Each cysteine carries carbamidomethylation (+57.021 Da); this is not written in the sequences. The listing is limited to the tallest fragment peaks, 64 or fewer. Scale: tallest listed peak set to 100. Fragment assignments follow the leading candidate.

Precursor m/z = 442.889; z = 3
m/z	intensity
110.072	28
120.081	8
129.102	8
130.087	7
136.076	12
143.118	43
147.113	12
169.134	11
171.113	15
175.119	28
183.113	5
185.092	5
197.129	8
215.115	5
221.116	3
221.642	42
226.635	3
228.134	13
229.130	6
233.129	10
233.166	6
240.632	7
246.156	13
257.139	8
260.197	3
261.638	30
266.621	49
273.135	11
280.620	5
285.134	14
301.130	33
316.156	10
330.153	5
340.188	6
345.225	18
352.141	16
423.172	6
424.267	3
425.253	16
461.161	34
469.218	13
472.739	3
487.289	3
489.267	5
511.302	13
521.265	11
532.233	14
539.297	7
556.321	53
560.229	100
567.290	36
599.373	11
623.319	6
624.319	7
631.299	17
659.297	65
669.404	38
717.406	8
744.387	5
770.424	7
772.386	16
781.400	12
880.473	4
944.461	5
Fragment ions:
147.113: y1
781.400: y6
944.461: y7
472.739: y7(2+)
521.265: y8(2+)
171.113: b2
129.102: y1-H2O
130.087: y1-NH3
717.406: y6-CH4SO
880.473: y7-CH4SO
489.267: y8-CH4SO(2+)
143.118: a2
120.081: immonium F
136.076: immonium Y
Peptide matches: {"GLDPYSM(ox)FRPK": "90%"}
Explained intensity: 15% | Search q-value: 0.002 | Source protein: Cytochrome c oxidase subunit 5B, mitochondrial (COX5B, A0A8V0Z2Y8) | Protein positions: 133-143 | Taxon: Gallus gallus

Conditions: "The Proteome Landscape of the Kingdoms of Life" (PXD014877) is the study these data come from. Sample conditions: organism: Gallus gallus; fraction: high-pH fraction 7. Digestion: trypsin. Mass spectrometer: Q Exactive. Fragmentation method: HCD.